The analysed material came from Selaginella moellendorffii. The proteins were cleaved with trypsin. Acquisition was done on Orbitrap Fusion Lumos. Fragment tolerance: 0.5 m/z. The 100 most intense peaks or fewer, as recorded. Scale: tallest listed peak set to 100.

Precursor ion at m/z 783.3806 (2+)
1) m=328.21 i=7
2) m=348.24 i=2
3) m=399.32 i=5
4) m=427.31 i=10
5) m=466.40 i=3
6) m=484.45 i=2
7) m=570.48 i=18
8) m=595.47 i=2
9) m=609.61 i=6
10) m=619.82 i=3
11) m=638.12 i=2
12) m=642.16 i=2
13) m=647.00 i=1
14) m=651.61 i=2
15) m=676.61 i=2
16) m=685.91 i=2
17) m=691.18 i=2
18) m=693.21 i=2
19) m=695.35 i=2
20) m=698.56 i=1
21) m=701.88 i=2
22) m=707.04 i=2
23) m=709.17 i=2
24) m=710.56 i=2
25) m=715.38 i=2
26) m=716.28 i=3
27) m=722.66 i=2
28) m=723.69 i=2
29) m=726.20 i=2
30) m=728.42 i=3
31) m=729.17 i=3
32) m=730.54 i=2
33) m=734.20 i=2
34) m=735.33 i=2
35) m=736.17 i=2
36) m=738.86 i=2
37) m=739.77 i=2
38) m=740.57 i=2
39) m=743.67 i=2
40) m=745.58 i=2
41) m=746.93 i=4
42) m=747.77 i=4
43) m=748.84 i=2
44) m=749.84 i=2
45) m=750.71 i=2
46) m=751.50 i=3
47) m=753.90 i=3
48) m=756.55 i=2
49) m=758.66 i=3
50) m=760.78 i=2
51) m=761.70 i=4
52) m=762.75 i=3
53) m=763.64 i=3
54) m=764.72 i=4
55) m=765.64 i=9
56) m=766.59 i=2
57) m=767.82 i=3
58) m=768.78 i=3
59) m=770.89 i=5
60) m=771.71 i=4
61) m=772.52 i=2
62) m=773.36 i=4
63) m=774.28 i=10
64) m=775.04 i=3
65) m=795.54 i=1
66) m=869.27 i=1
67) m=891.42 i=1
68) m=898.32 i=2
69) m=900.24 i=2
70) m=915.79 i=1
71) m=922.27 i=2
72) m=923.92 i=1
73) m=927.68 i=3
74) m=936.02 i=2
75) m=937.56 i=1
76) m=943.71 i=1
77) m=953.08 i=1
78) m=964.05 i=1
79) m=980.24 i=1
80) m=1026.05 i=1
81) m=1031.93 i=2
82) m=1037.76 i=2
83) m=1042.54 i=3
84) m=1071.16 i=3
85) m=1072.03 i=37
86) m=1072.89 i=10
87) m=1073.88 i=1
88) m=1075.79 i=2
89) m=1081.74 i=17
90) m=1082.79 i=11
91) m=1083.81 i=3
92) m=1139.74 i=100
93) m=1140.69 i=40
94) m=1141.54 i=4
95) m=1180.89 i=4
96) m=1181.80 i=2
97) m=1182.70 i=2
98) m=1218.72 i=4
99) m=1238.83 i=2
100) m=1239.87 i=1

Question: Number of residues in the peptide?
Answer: Length: 14 residues.

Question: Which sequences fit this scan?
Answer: VDLVPDFEM[Oxidation]GVSNK (confident)

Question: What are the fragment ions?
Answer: 328.21 is b3, 348.24 is y3, 399.32 is a4, 427.31 is b4, 570.48 is y10^2, 774.28 is precursor-18^2, 1042.54 is y9, 1139.74 is y10, 1140.69 is y10 M+1, 1218.72 is b11

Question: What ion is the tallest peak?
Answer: What appears at m/z 1139.74 is y10, namely the last 10 residues (PDFEMGVSNK), charge 1+.

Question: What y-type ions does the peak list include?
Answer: y3, y9 and y10.

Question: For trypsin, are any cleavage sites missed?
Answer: No missed cleavages.

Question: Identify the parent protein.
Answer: Uncharacterized protein (SELMODRAFT_156635, D8SMA1), residues 30 to 43; number of other genes with the same peptide: 1.